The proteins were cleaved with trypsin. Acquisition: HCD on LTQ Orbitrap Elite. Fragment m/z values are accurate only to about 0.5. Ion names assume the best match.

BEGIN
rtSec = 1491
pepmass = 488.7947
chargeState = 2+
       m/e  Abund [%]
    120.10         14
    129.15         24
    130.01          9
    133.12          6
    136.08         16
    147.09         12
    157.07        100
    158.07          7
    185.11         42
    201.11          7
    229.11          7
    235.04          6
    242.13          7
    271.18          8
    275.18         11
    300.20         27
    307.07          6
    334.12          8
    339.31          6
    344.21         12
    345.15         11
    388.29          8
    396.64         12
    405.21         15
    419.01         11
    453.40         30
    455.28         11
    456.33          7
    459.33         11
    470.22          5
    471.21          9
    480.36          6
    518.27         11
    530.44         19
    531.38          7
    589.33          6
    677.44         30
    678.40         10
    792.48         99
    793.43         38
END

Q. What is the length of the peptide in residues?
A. Number of residues: 9.

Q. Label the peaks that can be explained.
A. F immonium = 120.10, y1-H2O = 129.15, y1 = 147.09, a2 = 157.07, b2 = 185.11, y2 = 275.18, b3 = 300.20, y6++ = 339.31, y3 = 388.29, y8++ = 453.40, y4 = 459.33, b5 = 518.27, y5 = 530.44, y5 iso1 = 531.38, b6 = 589.33, y6 = 677.44, y6 iso1 = 678.40, y7 = 792.48, y7 iso1 = 793.43

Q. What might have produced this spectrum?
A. ALDFAALKK
Probability correct: 99%
Next best: none close

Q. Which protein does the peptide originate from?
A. Endoglucanase G (celCCG, P37700, Ruminiclostridium cellulolyticum), residues 673 to 681; the same sequence is also encoded elsewhere (other genes: 1).

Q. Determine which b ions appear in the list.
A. b2, b3, b5 and b6.

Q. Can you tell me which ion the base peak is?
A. m/z: 157.07 | Ion: a2 | Description: the first 2 residues (AL), charge 1+, minus CO

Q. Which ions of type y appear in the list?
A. y1, y2, y3, y4, y5, y6, y7 and y8.